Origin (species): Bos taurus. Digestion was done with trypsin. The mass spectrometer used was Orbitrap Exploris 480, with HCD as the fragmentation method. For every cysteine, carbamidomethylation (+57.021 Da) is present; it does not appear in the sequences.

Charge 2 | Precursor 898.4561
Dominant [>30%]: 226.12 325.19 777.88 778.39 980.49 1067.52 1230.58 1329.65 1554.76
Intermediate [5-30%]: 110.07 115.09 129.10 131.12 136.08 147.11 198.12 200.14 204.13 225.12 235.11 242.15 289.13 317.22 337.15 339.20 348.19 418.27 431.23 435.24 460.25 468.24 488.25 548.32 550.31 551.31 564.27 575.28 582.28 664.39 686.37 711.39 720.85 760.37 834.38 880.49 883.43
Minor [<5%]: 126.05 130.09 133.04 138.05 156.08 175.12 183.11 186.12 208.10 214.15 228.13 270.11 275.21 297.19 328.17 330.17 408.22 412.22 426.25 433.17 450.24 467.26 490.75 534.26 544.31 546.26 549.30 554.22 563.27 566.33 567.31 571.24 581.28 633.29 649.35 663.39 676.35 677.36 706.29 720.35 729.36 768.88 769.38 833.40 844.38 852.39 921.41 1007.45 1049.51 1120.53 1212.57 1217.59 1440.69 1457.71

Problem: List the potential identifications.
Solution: LQPQVYSPGDYICKK
Reliability: very strong
Also possible: none

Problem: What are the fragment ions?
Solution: y1-H2O = 129.10 | y1-NH3 = 130.09 | imm C(cam) = 133.04 | imm Y = 136.08 | y1 = 147.11 | int. QP-CO = 198.12 | int. QV-CO = 200.14 | a2 = 214.15 | b2-NH3 = 225.12 | int. QP = 226.12 | int. QV = 228.13 | b2 = 242.15 | int. PGD = 270.11 | y2 = 275.21 | int. CK = 289.13 | int. PQV = 325.19 | b3 = 339.20 | int. PGDY = 433.17 | y3 = 435.24 | b4 = 467.26 | int. PQVY = 488.25 | y8++ = 490.75 | y9++ = 534.26 | y4 = 548.32 | b5-NH3 = 549.30 | b5 = 566.33 | int. PQVYS = 575.28 | int. PGDYIC = 706.29 | y5 = 711.39 | y12-H2O++ = 720.35 | y12-NH3++ = 720.85 | y12++ = 729.36 | y13-H2O++ = 768.88 | y13-NH3++ = 769.38 | y13++ = 777.88 | y13++ isotope = 778.39 | y14-NH3++ = 833.40 | y7 = 883.43 | y8 = 980.49 | y9-H2O = 1049.51 | y9 = 1067.52 | y10-H2O = 1212.57 | y10 = 1230.58 | y11 = 1329.65 | y12-NH3 = 1440.69 | y12 = 1457.71 | y13 = 1554.76

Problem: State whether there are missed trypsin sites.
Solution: 1, located after K14.

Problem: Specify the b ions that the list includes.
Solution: b2, b3, b4 and b5.